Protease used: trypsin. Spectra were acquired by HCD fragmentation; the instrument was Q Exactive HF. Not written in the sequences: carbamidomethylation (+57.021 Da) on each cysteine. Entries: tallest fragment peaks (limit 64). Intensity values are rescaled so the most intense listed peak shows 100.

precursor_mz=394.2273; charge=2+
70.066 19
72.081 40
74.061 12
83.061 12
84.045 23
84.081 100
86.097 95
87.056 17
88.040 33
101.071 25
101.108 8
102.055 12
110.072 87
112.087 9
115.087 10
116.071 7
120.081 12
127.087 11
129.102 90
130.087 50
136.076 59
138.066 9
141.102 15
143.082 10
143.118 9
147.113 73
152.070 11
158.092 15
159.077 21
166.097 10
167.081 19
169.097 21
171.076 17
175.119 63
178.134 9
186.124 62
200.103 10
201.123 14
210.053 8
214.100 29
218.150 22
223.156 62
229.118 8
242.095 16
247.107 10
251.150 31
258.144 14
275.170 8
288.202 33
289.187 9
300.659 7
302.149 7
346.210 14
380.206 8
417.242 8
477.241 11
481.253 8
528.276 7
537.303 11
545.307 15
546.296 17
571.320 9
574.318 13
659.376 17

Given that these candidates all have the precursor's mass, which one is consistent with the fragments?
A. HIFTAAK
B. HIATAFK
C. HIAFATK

Answer: A (HIFTAAK). Matching b and y ions: 5 for A, 3 for B and 3 for C.

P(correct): 95%
Fragment ions: immonium K-17 = 84.081 | immonium L/I = 86.097 | y1-18 = 129.102 | immonium H = 110.072 | y1 = 147.113 | a2 = 223.156 | y1-17 = 130.087 | b2 = 251.150 | y2 = 218.150 | y2-17 = 201.123 | immonium F = 120.081 | immonium T = 74.061 | y5 = 537.303 | y3 = 289.187 | b3-18 = 380.206 | immonium K = 101.108 | b4-18 = 481.253